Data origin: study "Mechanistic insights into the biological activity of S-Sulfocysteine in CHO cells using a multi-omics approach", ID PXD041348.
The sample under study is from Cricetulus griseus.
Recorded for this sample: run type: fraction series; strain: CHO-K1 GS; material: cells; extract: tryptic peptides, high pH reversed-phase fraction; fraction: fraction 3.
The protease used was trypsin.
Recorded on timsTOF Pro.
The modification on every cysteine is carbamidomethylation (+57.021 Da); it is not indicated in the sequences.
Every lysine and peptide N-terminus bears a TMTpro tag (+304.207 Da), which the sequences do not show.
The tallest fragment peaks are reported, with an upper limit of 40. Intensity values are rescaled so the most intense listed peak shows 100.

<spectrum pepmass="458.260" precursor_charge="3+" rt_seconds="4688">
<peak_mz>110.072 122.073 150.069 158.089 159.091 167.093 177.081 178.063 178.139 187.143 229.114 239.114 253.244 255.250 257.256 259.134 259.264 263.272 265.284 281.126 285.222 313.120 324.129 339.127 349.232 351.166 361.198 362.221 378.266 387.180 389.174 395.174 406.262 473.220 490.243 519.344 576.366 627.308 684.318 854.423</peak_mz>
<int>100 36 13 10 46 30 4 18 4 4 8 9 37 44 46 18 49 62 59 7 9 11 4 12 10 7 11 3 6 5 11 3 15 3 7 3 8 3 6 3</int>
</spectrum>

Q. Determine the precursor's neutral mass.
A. (m/z − 1.00728) × 3 = 1371.758 Da.

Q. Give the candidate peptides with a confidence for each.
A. TLGLGHEWR
Probability: 99%

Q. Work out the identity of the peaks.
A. 361.198 is y(2) | 490.243 is y(3) | 627.308 is y(4) | 684.318 is y(5) | 854.423 is y(7) | 406.262 is b(1) | 519.344 is b(2) | 576.366 is b(3) | 473.220 is y(3)-NH3 | 378.266 is a(1) | 324.129 is internal GHE | 110.072 is immonium H | 159.091 is immonium W

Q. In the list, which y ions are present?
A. y2, y3, y4, y5 and y7.